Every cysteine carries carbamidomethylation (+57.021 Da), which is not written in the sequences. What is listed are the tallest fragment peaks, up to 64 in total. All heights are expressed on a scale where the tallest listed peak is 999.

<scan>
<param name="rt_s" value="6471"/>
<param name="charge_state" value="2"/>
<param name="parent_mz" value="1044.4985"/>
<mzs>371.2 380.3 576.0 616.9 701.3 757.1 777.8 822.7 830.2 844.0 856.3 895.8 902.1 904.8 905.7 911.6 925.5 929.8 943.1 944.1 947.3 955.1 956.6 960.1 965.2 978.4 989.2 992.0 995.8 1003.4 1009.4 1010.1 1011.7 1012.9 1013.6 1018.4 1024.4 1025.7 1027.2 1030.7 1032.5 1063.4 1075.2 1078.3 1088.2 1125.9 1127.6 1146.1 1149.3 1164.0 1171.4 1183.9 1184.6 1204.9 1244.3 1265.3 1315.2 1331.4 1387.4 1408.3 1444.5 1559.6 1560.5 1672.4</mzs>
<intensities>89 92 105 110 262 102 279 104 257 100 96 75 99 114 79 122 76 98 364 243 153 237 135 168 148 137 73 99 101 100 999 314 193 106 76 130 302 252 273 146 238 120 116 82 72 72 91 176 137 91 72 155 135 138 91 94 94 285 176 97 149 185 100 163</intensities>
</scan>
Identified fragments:
701.3,y5
757.1,b8
830.2,y6
925.5,y7-H2O
943.1,y7
944.1,y7 isotope
965.2,y16²⁺
1009.4,y17²⁺
1032.5,b10
1171.4,y9
1331.4,y10
1387.4,b13
1444.5,y11
1559.6,y12
1560.5,y12 isotope
1672.4,y13
Putative peptide: ASTGVLDLCDILESYEFR
Confidence in the match: confident
Other contenders: nothing close
Chemical formula: C91H142N22O32S; Theoretical neutral mass: 2086.9881 Da; Order not shown by the fragments: T3-V5, S14-R18

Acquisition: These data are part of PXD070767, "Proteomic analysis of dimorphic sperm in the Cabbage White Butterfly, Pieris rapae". The sample was sourced from Pieris rapae rapae. The sample: health: wild-caught adult male. Digest: trypsin. The instrument in this experiment was Orbitrap Fusion Lumos; ions were fragmented by CID. Low-resolution MS/MS; allow 0.5 m/z on fragment masses.